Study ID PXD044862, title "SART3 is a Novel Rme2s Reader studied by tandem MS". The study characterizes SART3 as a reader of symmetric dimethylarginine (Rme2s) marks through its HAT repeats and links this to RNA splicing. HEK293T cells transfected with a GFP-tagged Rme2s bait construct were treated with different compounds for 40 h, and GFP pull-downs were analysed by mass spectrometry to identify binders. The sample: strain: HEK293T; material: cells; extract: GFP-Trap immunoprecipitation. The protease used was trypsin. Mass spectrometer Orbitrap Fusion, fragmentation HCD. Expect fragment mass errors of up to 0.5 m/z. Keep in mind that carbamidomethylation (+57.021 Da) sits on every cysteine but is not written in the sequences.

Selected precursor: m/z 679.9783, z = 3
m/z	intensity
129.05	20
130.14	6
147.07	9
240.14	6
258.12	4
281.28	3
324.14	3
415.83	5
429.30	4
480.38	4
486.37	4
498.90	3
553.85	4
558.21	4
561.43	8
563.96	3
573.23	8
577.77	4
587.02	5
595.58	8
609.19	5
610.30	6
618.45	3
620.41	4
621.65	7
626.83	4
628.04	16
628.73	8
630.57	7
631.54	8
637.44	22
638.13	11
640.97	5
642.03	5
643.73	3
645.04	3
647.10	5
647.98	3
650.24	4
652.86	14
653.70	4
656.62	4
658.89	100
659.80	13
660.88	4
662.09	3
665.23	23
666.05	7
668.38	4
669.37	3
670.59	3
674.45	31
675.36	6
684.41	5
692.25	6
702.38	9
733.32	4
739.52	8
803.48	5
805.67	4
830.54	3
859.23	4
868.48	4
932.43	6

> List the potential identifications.
RM[+15.9949]QEIEEM[+15.9949]EKESGPGQK 99%

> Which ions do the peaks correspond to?
147.07: y1; 429.30: y4; 486.37: y5; 573.23: y6; 702.38: y7; 830.54: y8; 415.83: y8++; 480.38: y9++; 553.85: y10++; 618.45: y11++; 739.52: y13++; 628.04: y16+++; 803.48: b6; 932.43: b7; 733.32: b11++; 631.54: b16+++; 129.05: a1 or y1-H2O

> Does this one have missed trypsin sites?
Number missed: 2, directly after R1 and K10.

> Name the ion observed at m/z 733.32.
mz=733.32; ion=b11++; description=the first 11 residues (RMQEIEEMEKE), charge 2+